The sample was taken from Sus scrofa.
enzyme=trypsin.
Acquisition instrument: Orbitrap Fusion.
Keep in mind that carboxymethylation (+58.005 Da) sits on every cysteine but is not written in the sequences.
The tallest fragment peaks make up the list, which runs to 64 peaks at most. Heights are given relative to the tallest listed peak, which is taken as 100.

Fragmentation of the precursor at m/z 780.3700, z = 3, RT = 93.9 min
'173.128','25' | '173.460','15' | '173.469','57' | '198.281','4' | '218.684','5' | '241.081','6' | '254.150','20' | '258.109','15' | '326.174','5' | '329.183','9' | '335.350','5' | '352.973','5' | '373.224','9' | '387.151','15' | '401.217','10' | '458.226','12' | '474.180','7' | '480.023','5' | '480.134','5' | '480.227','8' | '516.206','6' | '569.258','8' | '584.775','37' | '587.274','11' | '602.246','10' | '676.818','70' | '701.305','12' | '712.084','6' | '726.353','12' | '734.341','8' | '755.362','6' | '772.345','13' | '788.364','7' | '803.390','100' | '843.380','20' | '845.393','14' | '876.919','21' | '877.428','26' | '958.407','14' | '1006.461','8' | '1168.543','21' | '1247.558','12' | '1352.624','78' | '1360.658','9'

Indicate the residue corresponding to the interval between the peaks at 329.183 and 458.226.
They sit 129.043 apart, and that matches glutamate (E) (residue mass 129.043).

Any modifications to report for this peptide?
None.

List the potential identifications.
SLQEEFPGVPSPLDAAVECHR
Posterior probability: 99%

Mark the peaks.
a_2+ (173.128); int PGV (254.150); int QE (258.109); int PLD (326.174); b_3+ (329.183); int QEE (387.151); int FPGV (401.217); b_4+ (458.226); b_5-H2O+ (569.258); y_10++ (584.775); b_5+ (587.274); y_12++ (676.818); y_5+ (701.305); y_13++ (726.353); b_6+ (734.341); y_6+ (772.345); y_15++ (803.390); y_7+ (843.380); y_16++ (876.919); y_16++ isotope (877.428); y_8+ (958.407); y_10+ (1168.543); y_12+ (1352.624)

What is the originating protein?
Hemopexin (HPX, P50828), residues 132 to 152; the same sequence is also encoded elsewhere (other genes: 1).

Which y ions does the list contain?
y5, y6, y7, y8, y10, y12, y13, y15 and y16.

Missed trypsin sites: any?
None present.

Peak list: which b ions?
b3, b4, b5 and b6.